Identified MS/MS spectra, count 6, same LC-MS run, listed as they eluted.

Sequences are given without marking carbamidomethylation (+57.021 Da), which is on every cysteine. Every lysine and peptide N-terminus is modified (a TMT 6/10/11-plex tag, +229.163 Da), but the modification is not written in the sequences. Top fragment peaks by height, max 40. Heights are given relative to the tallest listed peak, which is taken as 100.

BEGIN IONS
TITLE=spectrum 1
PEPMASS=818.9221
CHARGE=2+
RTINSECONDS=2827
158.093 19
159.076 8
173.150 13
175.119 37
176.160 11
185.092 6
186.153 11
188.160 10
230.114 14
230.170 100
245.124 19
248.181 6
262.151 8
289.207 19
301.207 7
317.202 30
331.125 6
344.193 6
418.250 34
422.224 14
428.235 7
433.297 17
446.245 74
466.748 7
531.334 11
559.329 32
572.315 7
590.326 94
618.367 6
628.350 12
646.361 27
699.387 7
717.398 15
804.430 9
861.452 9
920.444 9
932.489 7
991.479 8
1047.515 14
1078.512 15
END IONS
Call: SELSASGADSAAVSR (0.99)
Formula: C63[13C]4H114N19[15N]O27
Monoisotopic mass: 1635.8267 Da
Bond coverage: 11 of 14
Protein match: Acetyl-CoA carboxylase (EHUX00137_LOCUS42096, A0A7S3X210)
Fragment ions: 175.119 y1, 262.151 y2, 590.326 y6, 920.444 y10, 991.479 y11, 1078.512 y12, 317.202 b1, 446.245 b2, 559.329 b3, 646.361 b4, 717.398 b5, 804.430 b6, 861.452 b7, 932.489 b8, 1047.515 b9, 158.093 y1-NH3, 245.124 y2-NH3, 344.193 y3-NH3, 572.315 y6-H2O, 428.235 b2-H2O, 628.350 b4-H2O, 699.387 b5-H2O, 289.207 a1, 418.250 a2, 531.334 a3, 618.367 a4, 159.076 int. SA, 230.114 int. SAA, 331.125 int. SGAD, 230.170 intact tag

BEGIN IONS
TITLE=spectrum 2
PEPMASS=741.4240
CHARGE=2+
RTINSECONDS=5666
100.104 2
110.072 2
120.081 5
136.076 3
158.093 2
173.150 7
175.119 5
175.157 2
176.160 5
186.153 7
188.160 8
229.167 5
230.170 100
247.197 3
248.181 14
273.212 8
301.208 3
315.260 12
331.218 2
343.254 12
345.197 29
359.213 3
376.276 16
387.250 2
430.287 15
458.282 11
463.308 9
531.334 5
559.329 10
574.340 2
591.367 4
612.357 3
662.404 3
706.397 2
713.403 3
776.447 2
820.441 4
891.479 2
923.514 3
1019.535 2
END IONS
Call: LSEFNAQSK (0.99)
Formula: C60[13C]8H110N14[15N]2O20
Monoisotopic mass: 1480.8291 Da
Bond coverage: 8 of 8
Fragment ions: 376.276 y1, 463.308 y2, 591.367 y3, 662.404 y4, 776.447 y5, 923.514 y6, 343.254 b1, 430.287 b2, 559.329 b3, 706.397 b4, 820.441 b5, 891.479 b6, 1019.535 b7, 574.340 y3-NH3, 315.260 a1, 531.334 a3, 120.081 imm(F), 230.170 intact tag

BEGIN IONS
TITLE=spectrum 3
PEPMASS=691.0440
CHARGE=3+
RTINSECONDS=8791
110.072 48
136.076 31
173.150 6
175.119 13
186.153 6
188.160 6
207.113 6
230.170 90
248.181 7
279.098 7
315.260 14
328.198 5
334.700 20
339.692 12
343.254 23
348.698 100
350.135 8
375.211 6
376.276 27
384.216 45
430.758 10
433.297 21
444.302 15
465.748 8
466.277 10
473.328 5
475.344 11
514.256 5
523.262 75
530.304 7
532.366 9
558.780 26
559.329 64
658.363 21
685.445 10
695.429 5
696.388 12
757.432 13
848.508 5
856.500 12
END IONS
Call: ITDHAYDAVVVGAGGAGLR (0.99)
Formula: C88[13C]4H148N25[15N]O28
Monoisotopic mass: 2070.1061 Da
Bond coverage: 13 of 18
Protein match: succinate dehydrogenase (EMIHUDRAFT_450514, R1EUN2)
Fragment ions: 175.119 y1, 530.304 y6, 658.363 y8, 757.432 y9, 856.500 y10, 343.254 b1, 444.302 b2, 559.329 b3, 696.388 b4, 348.698 b4++, 384.216 b5++, 465.748 b6++, 523.262 b7++, 558.780 b8++, 328.198 y3-NH3, 339.692 b4-H2O++, 375.211 b5-H2O++, 514.256 b7-H2O++, 315.260 a1, 279.098 int. YD, 350.135 int. AYD, 110.072 imm(H), 136.076 imm(Y), 230.170 intact tag

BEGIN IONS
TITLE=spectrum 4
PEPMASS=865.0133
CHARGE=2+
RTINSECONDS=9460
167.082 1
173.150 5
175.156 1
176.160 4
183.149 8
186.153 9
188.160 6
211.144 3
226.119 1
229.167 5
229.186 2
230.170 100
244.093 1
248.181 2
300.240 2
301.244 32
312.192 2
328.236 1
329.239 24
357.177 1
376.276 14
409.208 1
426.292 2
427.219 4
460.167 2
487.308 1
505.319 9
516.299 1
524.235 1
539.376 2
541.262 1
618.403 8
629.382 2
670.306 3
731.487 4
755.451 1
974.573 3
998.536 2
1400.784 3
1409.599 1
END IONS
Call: VPITDNEIIEK (0.99)
Formula: C72[13C]8H135N15[15N]2O24
Monoisotopic mass: 1728.0075 Da
Bond coverage: 8 of 10
Protein match: 60S ribosomal protein L7 (EMIHUDRAFT_433254, R1BP93)
Fragment ions: 376.276 y1, 505.319 y2, 618.403 y3, 731.487 y4, 974.573 y6, 1400.784 y10, 329.239 b1, 426.292 b2, 539.376 b3, 755.451 b5, 998.536 b7, 487.308 y2-H2O, 301.244 a1, 312.192 int. PIT, 357.177 int. NEI, 427.219 int. PITD, 460.167 int. TDNE, 541.262 int. PITDN, 670.306 int. PITDNE, 230.170 intact tag

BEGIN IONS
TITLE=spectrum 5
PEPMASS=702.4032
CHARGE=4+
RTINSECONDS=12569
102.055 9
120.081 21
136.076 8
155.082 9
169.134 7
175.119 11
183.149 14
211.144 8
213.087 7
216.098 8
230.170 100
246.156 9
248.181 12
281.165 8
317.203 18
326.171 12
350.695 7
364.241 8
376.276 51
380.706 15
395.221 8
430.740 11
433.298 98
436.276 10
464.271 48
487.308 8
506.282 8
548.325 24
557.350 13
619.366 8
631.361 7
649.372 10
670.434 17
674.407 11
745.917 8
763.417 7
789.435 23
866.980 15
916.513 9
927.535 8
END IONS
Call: SFPLDAGSEKLEVVLNTDGK (0.99)
Formula: C117[13C]12H211N26[15N]3O39
Monoisotopic mass: 2805.5733 Da
Bond coverage: 12 of 19
Fragment ions: 376.276 y1, 433.298 y2, 548.325 y3, 649.372 y4, 763.417 y5, 317.203 b1, 464.271 b2, 674.407 b4, 789.435 b5, 745.917 b10++, 866.980 b12++, 916.513 b13++, 631.361 y4-H2O, 436.276 a2, 183.149 int. PL-CO, 211.144 int. PL, 216.098 int. NT, 326.171 int. PLD, 487.308 int. EK, 102.055 imm(E), 120.081 imm(F), 230.170 intact tag

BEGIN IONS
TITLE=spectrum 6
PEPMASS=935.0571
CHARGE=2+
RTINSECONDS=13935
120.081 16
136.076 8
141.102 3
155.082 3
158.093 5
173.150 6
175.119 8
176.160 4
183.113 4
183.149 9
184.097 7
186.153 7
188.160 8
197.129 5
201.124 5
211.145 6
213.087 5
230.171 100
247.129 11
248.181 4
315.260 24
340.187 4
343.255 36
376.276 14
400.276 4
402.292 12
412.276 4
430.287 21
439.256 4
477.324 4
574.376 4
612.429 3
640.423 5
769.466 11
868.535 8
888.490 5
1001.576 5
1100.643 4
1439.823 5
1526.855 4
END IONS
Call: LSPLEVISLANTIGGR (0.90)
Formula: C80[13C]4H146N21[15N]O25
Monoisotopic mass: 1868.0934 Da
Bond coverage: 7 of 15
Fragment ions: 175.119 y1, 888.490 y9, 1001.576 y10, 1100.643 y11, 1439.823 y14, 1526.855 y15, 343.255 b1, 430.287 b2, 640.423 b4, 769.466 b5, 868.535 b6, 158.093 y1-NH3, 412.276 b2-H2O, 315.260 a1, 402.292 a2, 612.429 a4, 340.187 int. PLE, 439.256 int. PLEV, 230.171 intact tag

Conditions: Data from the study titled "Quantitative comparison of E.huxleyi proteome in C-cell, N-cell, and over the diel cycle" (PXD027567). The sample under study is from Emiliania huxleyi. The peptides result from digestion with trypsin. Run on Q Exactive HF, fragmented with HCD.